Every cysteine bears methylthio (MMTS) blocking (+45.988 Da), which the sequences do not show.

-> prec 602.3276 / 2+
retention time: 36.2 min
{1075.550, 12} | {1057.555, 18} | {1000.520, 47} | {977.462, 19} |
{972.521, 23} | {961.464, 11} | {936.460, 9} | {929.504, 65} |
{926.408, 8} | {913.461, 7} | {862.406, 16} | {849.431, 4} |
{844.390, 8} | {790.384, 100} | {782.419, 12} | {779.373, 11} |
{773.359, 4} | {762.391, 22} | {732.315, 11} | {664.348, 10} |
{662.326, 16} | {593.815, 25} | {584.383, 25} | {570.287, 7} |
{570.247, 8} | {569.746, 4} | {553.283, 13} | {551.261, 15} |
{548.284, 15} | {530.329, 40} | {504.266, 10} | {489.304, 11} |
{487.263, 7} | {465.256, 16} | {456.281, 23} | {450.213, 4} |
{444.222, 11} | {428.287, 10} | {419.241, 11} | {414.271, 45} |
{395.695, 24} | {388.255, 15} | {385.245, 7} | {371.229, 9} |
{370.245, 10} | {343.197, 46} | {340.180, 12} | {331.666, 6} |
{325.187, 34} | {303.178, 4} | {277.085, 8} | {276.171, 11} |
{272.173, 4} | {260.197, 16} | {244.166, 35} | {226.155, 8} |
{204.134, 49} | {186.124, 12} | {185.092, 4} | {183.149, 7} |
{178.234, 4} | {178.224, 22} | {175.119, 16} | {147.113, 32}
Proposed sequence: RYVENQPLGK 99%
Mass error: -0.1 ppm; Protein match: Origin recognition complex subunit 3 (Orc3, Q9JK30); Residues: 380-389; Stretches of unproven order: R1-V3
Ions assigned:
{1075.550, 12} <?> | {1057.555, 18} <?> | {1000.520, 47} <b8> | {977.462, 19} <?> |
{972.521, 23} <a8> | {961.464, 11} <?> | {936.460, 9} <?> | {929.504, 65} <?> |
{926.408, 8} <?> | {913.461, 7} <?> | {862.406, 16} <?> | {849.431, 4} <?> |
{844.390, 8} <?> | {790.384, 100} <b6> | {782.419, 12} <?> | {779.373, 11} <?> |
{773.359, 4} <b6-NH3> | {762.391, 22} <a6> | {732.315, 11} <?> | {664.348, 10} <?> |
{662.326, 16} <b5> | {593.815, 25} <precursor-NH3^2> | {584.383, 25} <?> | {570.287, 7} <?> |
{570.247, 8} <?> | {569.746, 4} <?> | {553.283, 13} <?> | {551.261, 15} <?> |
{548.284, 15} <b4> | {530.329, 40} <?> | {504.266, 10} <?> | {489.304, 11} <?> |
{487.263, 7} <?> | {465.256, 16} <?> | {456.281, 23} <?> | {450.213, 4} <?> |
{444.222, 11} <b7^2> | {428.287, 10} <?> | {419.241, 11} <b3> | {414.271, 45} <y4> |
{395.695, 24} <b6^2> | {388.255, 15} <?> | {385.245, 7} <?> | {371.229, 9} <?> |
{370.245, 10} <?> | {343.197, 46} <?> | {340.180, 12} <?> | {331.666, 6} <b5^2> |
{325.187, 34} <?> | {303.178, 4} <?> | {277.085, 8} <?> | {276.171, 11} <?> |
{272.173, 4} <?> | {260.197, 16} <?> | {244.166, 35} <?> | {226.155, 8} <?> |
{204.134, 49} <y2> | {186.124, 12} <y2-H2O> | {185.092, 4} <?> | {183.149, 7} <?> |
{178.234, 4} <?> | {178.224, 22} <?> | {175.119, 16} <?> | {147.113, 32} <y1>

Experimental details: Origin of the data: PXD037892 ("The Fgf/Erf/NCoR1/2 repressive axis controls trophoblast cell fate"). Species: Mus musculus. The sample: strain: TSGFP trophoblast stem cell line; material: trophoblast stem cells; genotype: Tbl1x-3xFlag overexpression; treatment: PD0325901; dose: 3 µM; extract: anti-FLAG co-immunoprecipitation of nuclear extract, on-bead digest; method: Orbitrap Fusion Lumos. Proteins were proteolysed with trypsin. Fragmentation by HCD.